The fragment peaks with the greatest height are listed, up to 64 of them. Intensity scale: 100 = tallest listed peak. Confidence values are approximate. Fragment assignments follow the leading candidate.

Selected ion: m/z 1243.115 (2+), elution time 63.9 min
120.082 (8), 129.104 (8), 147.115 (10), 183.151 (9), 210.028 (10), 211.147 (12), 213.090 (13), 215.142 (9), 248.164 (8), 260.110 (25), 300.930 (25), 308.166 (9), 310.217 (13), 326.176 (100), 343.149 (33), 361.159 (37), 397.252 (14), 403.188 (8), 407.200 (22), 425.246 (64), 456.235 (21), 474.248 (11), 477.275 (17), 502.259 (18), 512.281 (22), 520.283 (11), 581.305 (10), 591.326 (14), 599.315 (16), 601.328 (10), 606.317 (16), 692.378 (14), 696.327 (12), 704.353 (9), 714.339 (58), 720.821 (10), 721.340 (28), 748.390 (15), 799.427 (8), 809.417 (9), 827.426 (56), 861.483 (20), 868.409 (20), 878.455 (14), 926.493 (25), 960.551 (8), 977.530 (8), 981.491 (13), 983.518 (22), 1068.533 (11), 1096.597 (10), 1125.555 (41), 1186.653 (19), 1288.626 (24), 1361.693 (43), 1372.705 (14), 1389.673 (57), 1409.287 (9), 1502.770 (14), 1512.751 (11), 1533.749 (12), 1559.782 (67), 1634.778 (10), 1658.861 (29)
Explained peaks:
ion	m/z
Imm-F	120.08
y1-H2O	129.10
y1	147.12
b2	260.11
b3-H2O	343.15
b3	361.16
y3	407.20
b4-H2O	456.24
b4	474.25
y4	520.28
y5	591.33
y6	692.38
b6-H2O	704.35
y7	878.46
y8	977.53
y12	1361.69
y14	1533.75
y15	1634.78
Peptide candidates: {"MQTIFTETGDPTGEVWTAIMEK": "probable, 90%"}
Modified residues: none
Molecular formula: C109H169N25O37S2
Precursor neutral mass: 2484.215 Da

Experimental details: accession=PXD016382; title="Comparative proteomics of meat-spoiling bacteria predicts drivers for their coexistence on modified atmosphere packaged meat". Sample conditions: material: bacterial cells; medium: meat simulation medium; time: exponential growth phase. Digestion: trypsin. The peptide ions were fragmented by HCD; the mass spectrometer was Q Exactive HF-X.